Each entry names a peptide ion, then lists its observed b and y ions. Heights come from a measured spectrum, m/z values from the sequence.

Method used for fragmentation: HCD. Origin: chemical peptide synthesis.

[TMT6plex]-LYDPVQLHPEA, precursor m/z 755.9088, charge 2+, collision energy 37
219.098	5	y2
316.150	47	y3
343.254	16	b1
453.209	8	y4
506.318	8	b2
598.337	4	b8^2
621.345	100	b3
646.864	2	b9^2
711.385	2	b10^2
718.397	18	b4
817.466	35	b5
890.473	4	y8
945.524	58	b6
1058.608	31	b7
1195.667	4	b8

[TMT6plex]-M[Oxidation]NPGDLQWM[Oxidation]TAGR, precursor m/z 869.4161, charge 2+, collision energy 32
175.119	35	y1
232.140	14	y2
303.178	40	y3
377.206	70	b1
404.225	28	y4
491.249	70	b2
551.261	9	y5
624.296	5	y11^2
645.323	9	b4
681.317	4	y12^2
737.340	12	y6
760.350	100	b5
865.398	9	y7
873.434	21	b6
978.483	86	y8
1001.492	49	b7
1093.510	7	y9
1150.531	9	y10
1187.572	16	b8
1247.584	56	y11
1361.627	30	y12

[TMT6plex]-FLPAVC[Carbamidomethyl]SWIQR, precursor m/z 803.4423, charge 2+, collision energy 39
175.119	22	y1
303.178	5	y2
377.239	100	b1
416.262	3	y3
490.323	46	b2
558.785	1	y9^2
602.341	3	y4
658.413	13	b4
689.373	5	y5
757.481	10	b5
849.404	6	y6
917.512	4	b6
948.472	4	y7
1004.544	7	b7
1019.509	5	y8
1116.562	43	y9
1190.623	2	b8
1229.646	10	y10
1431.766	2	b10

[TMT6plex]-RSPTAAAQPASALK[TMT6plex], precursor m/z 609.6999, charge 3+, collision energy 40
193.639	2	b1^2
237.155	2	b2^2
245.184	1	y2^2
336.206	10	b4^2
371.724	33	b5^2
376.276	100	y1
386.271	13	b1
407.243	79	b6^2
408.263	8	y6^2
442.761	61	b7^2
473.303	5	b2
489.360	70	y2
506.790	94	b8^2
555.317	8	b9^2
560.397	45	y3
590.835	9	b10^2
634.351	3	b11^2
647.429	94	y4
669.870	1	b12^2
671.404	4	b4
718.466	53	y5
726.412	7	b13^2
742.441	15	b5
813.478	32	b6
815.519	94	y6
884.515	53	b7
1012.574	39	b8
1014.615	4	y8

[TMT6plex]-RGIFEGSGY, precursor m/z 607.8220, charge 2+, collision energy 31
182.081	69	y1
239.103	74	y2
326.135	11	y3
352.226	14	b4^2
383.156	5	y4
386.271	12	b1
416.748	100	b5^2
443.293	4	b2
445.258	32	b6^2
488.774	56	b7^2
512.199	4	y5
517.285	80	b8^2
556.377	12	b3
659.267	7	y6
703.445	12	b4
832.488	30	b5
889.509	30	b6
976.541	19	b7
1033.563	26	b8

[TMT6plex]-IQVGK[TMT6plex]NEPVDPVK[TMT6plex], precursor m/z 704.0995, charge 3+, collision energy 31
343.254	9	b1
376.276	9	y1
471.313	5	b2
549.855	5	b6^2
572.397	73	y3
614.377	36	b7^2
687.424	9	y4
712.437	9	b9^2
769.951	100	b10^2
770.959	14	y10^2
883.545	14	y6
884.522	14	y12^2

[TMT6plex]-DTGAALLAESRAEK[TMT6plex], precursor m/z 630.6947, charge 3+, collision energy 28
345.197	14	b1
376.276	15	y1
410.248	100	y5^2
446.245	3	b2
505.318	7	y2
566.830	3	y8^2
574.303	4	b4
576.355	18	y3
623.372	2	y9^2
645.341	14	b5
657.864	16	b11^2
658.890	7	y10^2
722.920	7	y12^2
757.904	6	b13^2
758.425	19	b6
773.444	16	y13^2
871.509	5	b7
942.546	3	b8
1071.588	11	b9

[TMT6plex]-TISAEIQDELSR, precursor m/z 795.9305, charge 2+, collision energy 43
175.119	59	y1
262.151	13	y2
331.218	73	b1
375.235	34	y3
444.302	29	b2
504.278	89	y4
531.334	33	b3
602.371	33	b4
619.305	11	y5
731.414	100	b5
747.363	8	y6
844.498	27	b6
860.447	22	y7
972.556	8	b7
989.490	6	y8
1060.527	7	y9
1087.583	17	b8
1147.559	23	y10
1216.626	7	b9
1260.643	16	y11

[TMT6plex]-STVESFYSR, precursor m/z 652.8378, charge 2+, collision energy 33
175.119	72	y1
262.151	14	y2
317.202	22	b1
418.250	20	b2
425.214	4	y3
517.318	24	b3
572.283	4	y4
646.361	71	b4
659.315	66	y5
733.393	75	b5
788.357	16	y6
880.461	100	b6
887.426	26	y7
988.473	44	y8
1043.525	37	b7
1130.557	29	b8

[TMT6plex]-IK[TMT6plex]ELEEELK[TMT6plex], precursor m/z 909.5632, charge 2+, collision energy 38
343.254	40	b1
376.276	100	y1
489.360	62	y2
536.344	7	b5^2
600.866	10	b6^2
618.402	30	y3
665.387	18	b7^2
700.512	35	b2
721.929	5	b8^2
738.440	27	y8^2
747.445	32	y4
829.555	47	b3
876.488	20	y5
942.639	19	b4
989.572	21	y6
1071.681	34	b5
1118.614	18	y7
1200.724	28	b6
1329.767	30	b7
1442.851	13	b8
1475.872	7	y8

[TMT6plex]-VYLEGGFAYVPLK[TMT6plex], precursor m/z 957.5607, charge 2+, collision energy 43
329.239	93	b1
376.276	66	y1
489.360	13	y2
492.302	73	b2
586.413	100	y3
605.386	32	b3
685.481	11	y4
734.429	31	b4
791.450	13	b5
848.472	39	b6
919.581	2	y6
995.540	30	b7
1066.577	31	b8
1229.640	10	b9
1328.709	2	b10

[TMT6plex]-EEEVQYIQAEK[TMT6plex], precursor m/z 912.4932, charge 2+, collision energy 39
359.213	57	b1
376.276	88	y1
488.255	55	b2
505.318	33	y2
576.355	41	y3
617.298	100	b3
704.414	35	y4
716.366	47	b4
733.390	9	y10^2
817.498	20	y5
844.425	69	b5
980.561	16	y6
1007.488	35	b6
1108.620	8	y7
1120.572	16	b7
1207.688	4	y8
1248.631	7	b8
1319.668	2	b9
1336.731	1	y9

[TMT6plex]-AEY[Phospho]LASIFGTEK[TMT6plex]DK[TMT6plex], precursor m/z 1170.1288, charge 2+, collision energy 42
301.207	50	b1
376.276	100	y1
430.250	72	b2
491.303	19	y2
673.280	43	b3
777.451	21	y10^2
786.364	34	b4
848.561	25	y3
857.401	19	b5
924.981	7	b12^2
977.603	14	y4
1135.672	22	y6
1282.741	19	y7
1553.894	9	y10